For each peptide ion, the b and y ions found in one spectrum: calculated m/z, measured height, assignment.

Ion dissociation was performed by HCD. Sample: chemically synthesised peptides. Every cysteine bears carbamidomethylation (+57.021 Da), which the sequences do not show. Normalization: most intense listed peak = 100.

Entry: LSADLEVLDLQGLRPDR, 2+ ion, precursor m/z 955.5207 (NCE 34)
-----
(175.119,56) (y1),
(201.123,13) (b2),
(387.187,43) (b4),
(387.199,43) (y3),
(477.778,86) (y8++),
(500.271,4) (b5),
(535.291,6) (y9++),
(591.833,4) (y10++),
(629.314,6) (b6),
(641.367,24) (y11++),
(728.383,6) (b7),
(762.425,100) (b14++),
(762.431,100) (y13++),
(819.944,10) (y14++),
(841.464,5) (y7),
(841.467,5) (b8),
(855.463,5) (y15++),
(898.979,6) (y16++),
(954.548,27) (y8),
(956.494,9) (b9),
(1069.575,5) (y9),
(1069.578,5) (b10),
(1182.659,3) (y10),
(1281.727,3) (y11),
(1523.854,5) (y13),
(1735.922,21) (b16)
-----

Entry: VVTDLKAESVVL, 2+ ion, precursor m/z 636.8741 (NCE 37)
-----
(132.102,68) (y1),
(199.144,100) (b2),
(231.170,99) (y2),
(300.192,8) (b3),
(415.219,59) (b4),
(487.282,8) (y9++),
(528.303,40) (b5),
(656.398,17) (b6),
(856.477,25) (b8),
(943.509,100) (b9),
(1042.578,33) (b10),
(1074.604,8) (y10)
-----

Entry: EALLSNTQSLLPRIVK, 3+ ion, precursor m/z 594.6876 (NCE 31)
-----
(147.113,10) (y1),
(201.087,25) (b2),
(246.181,3) (y2),
(306.713,2) (y5++),
(314.171,11) (b3),
(359.265,1) (y3),
(363.255,2) (y6++),
(427.255,1) (b4),
(463.313,2) (y8++),
(515.366,2) (y4),
(527.343,6) (y9++),
(577.866,14) (y10++),
(612.419,50) (y5),
(634.888,21) (y11++),
(678.404,100) (y12++),
(725.503,20) (y6),
(729.378,1) (b7),
(734.946,39) (y13++),
(791.488,15) (y14++),
(827.007,2) (y15++),
(838.587,11) (y7),
(925.619,27) (y8),
(1053.678,9) (y9),
(1154.726,4) (y10),
(1268.769,1) (y11),
(1355.801,2) (y12)
-----

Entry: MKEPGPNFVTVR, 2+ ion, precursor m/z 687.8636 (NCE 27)
-----
(175.119,16) (y1),
(260.143,24) (b2),
(274.187,2) (y2),
(375.235,5) (y3),
(389.185,56) (b3),
(416.737,3) (y7++),
(445.248,3) (y8++),
(474.303,3) (y4),
(493.775,44) (y9++),
(558.296,7) (y10++),
(621.372,2) (y5),
(622.343,8) (y11++),
(832.468,6) (y7),
(889.489,7) (y8),
(986.542,100) (y9),
(1115.584,23) (y10)
-----